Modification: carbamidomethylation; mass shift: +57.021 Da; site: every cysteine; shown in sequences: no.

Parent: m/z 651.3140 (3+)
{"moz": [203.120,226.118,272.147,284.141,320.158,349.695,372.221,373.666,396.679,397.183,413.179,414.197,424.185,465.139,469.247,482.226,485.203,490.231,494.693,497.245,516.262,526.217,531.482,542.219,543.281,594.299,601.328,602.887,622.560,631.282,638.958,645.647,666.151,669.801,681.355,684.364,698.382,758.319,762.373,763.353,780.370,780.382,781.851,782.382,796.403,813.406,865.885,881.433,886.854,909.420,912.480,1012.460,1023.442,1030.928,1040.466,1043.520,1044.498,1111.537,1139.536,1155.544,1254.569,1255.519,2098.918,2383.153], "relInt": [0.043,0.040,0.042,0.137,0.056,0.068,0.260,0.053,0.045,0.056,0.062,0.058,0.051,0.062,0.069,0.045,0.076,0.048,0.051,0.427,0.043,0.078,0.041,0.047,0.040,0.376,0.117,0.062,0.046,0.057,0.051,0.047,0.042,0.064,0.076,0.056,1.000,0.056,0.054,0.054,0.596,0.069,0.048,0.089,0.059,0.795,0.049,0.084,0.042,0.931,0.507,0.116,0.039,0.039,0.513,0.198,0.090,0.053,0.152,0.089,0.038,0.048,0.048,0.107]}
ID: RNPEPWEMVDPTQPQK, probability 99%
Mods: none | Chemical formula: C85H130N24O27S | Precursor mass error: -2.9 ppm | Intensity explained: 71% | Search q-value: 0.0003 | From protein: Normal mucosa of esophagus-specific gene 1 protein (Nmes1, Q810Q5) | Location: 46-61 | Measured neutral mass: 1950.920 Da
Labelled peaks: 372.221 is y3; 601.328 is y5; 698.382 is y6; 349.695 is y6^2; 813.406 is y7; 912.480 is y8; 1043.520 is y9; 497.245 is b4; 594.299 is b5; 780.382 is b6; 909.420 is b7; 1040.466 is b8; 1139.536 is b9; 1254.569 is b10; 681.355 is y6-NH3; 1155.544 is y10-NH3; 762.373 is b6-H2O; 763.353 is b6-NH3; 1023.442 is b8-NH3; 781.851 is b13-H2O^2; 1012.460 is a8; 1111.537 is a9; 645.647 is p-NH3^3; 226.118 is internal QP; 284.141 is internal PW; 413.179 is internal EPW; 758.319 is internal PWEMVD

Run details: The biological source of the sample is Mus musculus. Sample details: material: sperm from caudal epididymis; time: 8 weeks old; multiplexed genotypes: Tmem232 knockout and wild type. The protein sample was treated with trypsin for digestion. Spectra from timsTOF Pro. Where isotope peaks gave a fragment's charge, it was converted to its singly charged m/z.